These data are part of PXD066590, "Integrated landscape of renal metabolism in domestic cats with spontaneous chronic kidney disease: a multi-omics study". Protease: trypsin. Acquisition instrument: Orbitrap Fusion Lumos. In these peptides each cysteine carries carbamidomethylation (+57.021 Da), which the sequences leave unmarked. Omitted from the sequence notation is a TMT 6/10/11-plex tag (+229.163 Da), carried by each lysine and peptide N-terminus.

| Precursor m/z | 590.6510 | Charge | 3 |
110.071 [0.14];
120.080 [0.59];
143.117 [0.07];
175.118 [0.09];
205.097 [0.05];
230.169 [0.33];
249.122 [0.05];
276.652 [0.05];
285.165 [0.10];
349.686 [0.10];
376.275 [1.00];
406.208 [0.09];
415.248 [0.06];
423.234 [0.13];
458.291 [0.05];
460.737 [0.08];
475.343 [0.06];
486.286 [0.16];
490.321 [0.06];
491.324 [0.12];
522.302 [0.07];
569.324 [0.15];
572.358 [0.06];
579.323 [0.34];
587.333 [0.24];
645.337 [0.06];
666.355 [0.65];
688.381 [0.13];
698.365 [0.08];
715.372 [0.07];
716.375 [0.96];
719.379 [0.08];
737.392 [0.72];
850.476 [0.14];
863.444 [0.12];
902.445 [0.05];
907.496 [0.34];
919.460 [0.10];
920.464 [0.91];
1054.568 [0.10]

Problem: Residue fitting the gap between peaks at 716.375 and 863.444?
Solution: gap=147.069; residue=phenylalanine (F); residue mass=147.068

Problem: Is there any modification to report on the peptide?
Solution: None to report.

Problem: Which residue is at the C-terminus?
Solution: Arginine [R].

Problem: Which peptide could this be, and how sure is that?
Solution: ANATEFGLASGVFTR
How sure: 99%

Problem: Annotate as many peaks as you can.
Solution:
716.375  b5
920.464  b7
737.392  y7
666.355  y6
120.080  immonium F
907.496  y9
579.323  y5
230.169  intact tag
587.333  b4
486.286  b3
569.324  b4-H2O
850.476  y8
688.381  a5
423.234  y3
863.444  b6
1054.568  y10
175.118  y1
406.208  y3-NH3
698.365  b5-H2O
719.379  y7-H2O
522.302  y4
415.248  b2
458.291  a3
249.122  internal FT
205.097  internal FG

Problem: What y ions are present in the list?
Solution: y1, y3, y4, y5, y6, y7, y8, y9 and y10.

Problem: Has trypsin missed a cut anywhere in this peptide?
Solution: None.

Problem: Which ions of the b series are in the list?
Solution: b2, b3, b4, b5, b6 and b7.